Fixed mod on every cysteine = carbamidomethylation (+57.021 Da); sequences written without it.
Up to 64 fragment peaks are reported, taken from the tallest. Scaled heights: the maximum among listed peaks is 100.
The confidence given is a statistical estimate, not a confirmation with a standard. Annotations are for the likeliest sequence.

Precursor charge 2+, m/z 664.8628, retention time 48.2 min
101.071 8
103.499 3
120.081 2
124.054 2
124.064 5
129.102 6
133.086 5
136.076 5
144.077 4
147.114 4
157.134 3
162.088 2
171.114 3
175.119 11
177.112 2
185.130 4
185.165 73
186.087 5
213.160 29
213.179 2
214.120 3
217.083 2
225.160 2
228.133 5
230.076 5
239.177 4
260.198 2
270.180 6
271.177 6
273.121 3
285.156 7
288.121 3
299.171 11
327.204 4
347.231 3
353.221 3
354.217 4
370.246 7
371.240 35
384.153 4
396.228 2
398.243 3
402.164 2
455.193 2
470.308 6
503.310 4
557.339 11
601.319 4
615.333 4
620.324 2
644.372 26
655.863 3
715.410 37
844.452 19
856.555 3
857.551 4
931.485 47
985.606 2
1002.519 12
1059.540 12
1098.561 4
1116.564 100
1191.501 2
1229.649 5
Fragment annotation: y1 175.119; y3 371.240; y4 470.308; y5 557.339; y6 644.372; y7 715.410; y8 844.452; y9 931.485; y10 1002.519; y11 1059.540; y12 1116.564; y13 1229.649; y13++ 615.333; b2 213.160; b3 270.180; b4 327.204; b5 398.243; y3-NH3 354.217; y12-H2O 1098.561; a2 185.165; a5 370.246; precursor-H2O++ 655.863; int(LG) 171.114; int(GGA) 186.087; int(SE) 217.083; int(LGG) 228.133; int(GGAS) 273.121; int(ASE) 288.121; int(LGGA) 299.171
Peptide call: VLGGASEASSVPVR
Conf.: confident, 99%
Modifications: none; Chemical formula: C56H97N17O20; Precursor neutral mass: 1327.711 Da

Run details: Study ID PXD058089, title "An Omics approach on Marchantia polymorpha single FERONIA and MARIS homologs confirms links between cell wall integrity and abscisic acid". The sample was taken from Marchantia polymorpha. Conditions of this sample: run type: fraction series; material: thallus with rhizoids; pooled conditions: Tak-1, Tak-2, Mpfer-1, Mpmri-1; extract: strong cation exchange fractionation; fraction: SCX fraction 6. Digestion was done with trypsin. Acquisition: HCD on Q Exactive Plus.